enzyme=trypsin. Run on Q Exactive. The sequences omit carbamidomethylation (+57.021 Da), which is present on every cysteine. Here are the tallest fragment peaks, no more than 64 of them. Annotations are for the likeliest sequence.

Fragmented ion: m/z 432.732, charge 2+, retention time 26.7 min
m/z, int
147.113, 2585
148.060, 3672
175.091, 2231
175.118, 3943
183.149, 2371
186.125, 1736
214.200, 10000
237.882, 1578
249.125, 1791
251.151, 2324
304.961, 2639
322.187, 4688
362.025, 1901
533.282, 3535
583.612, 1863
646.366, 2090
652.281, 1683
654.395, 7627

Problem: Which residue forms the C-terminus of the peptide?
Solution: Glutamate, E.

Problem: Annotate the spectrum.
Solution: y1 (148.060), b2 (251.151), b3 (322.187), b5 (533.282), b6 (646.366)

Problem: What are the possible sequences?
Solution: IHAPNIAE
ID confidence: 99%
Next best: none close

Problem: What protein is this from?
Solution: Putative amidase AmiC (amiC, P9WQ95), residues 466 to 473.